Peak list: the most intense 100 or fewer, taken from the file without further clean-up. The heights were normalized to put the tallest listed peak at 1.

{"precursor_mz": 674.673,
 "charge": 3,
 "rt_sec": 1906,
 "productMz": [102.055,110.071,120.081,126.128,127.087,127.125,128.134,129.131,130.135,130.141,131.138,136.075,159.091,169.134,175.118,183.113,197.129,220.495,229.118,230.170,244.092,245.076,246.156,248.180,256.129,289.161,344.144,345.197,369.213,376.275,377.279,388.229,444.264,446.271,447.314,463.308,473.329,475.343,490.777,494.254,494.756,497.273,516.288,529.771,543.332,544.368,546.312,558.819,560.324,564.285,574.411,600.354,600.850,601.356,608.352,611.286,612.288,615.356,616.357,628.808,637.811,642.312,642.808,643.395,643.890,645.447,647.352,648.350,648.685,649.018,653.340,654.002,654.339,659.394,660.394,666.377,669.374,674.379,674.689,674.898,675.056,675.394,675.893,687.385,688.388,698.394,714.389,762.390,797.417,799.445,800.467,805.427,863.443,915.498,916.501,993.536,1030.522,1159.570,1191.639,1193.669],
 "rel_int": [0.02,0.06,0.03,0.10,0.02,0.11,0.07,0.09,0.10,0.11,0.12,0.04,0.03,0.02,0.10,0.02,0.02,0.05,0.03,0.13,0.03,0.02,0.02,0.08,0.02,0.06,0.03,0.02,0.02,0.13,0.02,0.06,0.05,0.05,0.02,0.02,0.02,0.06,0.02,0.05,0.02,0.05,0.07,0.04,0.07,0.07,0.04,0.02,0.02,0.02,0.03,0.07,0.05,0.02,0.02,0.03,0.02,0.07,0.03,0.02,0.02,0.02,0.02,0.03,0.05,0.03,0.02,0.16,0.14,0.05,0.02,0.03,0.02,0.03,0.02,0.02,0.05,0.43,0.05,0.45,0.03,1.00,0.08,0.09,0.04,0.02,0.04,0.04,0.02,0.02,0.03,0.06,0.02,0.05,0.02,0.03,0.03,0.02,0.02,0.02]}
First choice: [+229.1629]-DVVGSLDDETM[+15.9949]VQVNR (99%)
Elemental formula: C80[13C]4H141N22[15N]O32S; Monoisotopic mass: 2020.9938 Da; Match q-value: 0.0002; Residues whose order the peaks leave open: none
Interpreted peaks: 102.055 [E immonium], 126.128 [tag reporter], 127.125 [tag reporter], 128.134 [tag reporter], 129.131 [tag reporter], 130.135 [tag reporter], 130.141 [tag reporter], 131.138 [tag reporter], 175.118 [y1], 230.170 [intact tag], 289.161 [y2], 344.144 [int. LDD], 345.197 [b1], 388.229 [y3], 444.264 [b2], 516.288 [y4], 543.332 [b3], 600.354 [b4], 601.356 [b4 M+1], 615.356 [y5], 616.357 [y5 M+1], 653.340 [precursor-CH4SO³⁺], 659.394 [a5], 660.394 [a5 M+1], 669.374 [b5-H2O], 687.385 [b5], 688.388 [b5 M+1], 698.394 [y6-CH4SO], 762.390 [y6], 799.445 [y7-CH4SO], 800.467 [b6], 863.443 [y7], 915.498 [b7], 916.501 [b7 M+1], 1030.522 [b8], 1159.570 [b9]

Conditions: The specimen is from Oceanidesulfovibrio marinus. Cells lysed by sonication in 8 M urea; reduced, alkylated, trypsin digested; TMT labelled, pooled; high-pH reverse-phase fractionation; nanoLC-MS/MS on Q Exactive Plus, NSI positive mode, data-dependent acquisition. Sample conditions: run type: fraction series; strain: CS1; material: cells. Digestion: trypsin. Fragmentation: HCD; instrument: Q Exactive Plus.